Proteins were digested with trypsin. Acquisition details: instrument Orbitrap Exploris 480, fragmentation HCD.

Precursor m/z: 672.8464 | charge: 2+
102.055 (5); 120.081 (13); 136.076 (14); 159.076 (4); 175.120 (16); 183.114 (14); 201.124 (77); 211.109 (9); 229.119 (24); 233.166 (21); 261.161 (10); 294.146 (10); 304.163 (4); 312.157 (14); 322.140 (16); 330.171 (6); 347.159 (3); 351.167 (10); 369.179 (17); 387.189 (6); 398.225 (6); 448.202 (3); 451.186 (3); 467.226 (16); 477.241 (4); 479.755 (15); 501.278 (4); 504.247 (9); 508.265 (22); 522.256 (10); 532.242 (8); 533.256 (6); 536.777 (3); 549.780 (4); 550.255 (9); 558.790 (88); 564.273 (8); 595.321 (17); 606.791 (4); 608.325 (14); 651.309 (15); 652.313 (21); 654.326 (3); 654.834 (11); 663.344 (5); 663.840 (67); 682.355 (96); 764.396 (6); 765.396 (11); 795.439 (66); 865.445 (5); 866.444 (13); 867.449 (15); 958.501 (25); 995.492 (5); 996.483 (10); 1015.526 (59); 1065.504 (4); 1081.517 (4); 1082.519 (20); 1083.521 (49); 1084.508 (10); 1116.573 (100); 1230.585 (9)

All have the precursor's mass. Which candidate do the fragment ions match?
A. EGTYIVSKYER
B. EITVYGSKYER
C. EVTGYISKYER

C

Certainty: near certain
Matched peaks: a1 102.055, immonium Y 136.076, int TG 159.076, y1 175.120, a2 201.124, b2-18 211.109, b2 229.119, y2 304.163, b3-18 312.157, int TGY 322.140, b3 330.171, b4-18 369.179, b4 387.189, y6^2 398.225, y3 467.226, y7^2 479.755, y8^2 508.265, a5 522.256, b5-18 532.242, y9-18^2 549.780, b5 550.255, y9^2 558.790, y4 595.321, y10^2 608.325, b6 663.344, prec-18^2 663.840, y5 682.355, y6 795.439, y7 958.501, y8 1015.526, y9 1116.573
Probably mixed in: IFSETLSSSQSR, 2+, precursor 671.34. Ions: b2 261.161, y4 477.241, y5 564.273, y6 651.309, y7 764.396, y8 865.445, y10 1081.517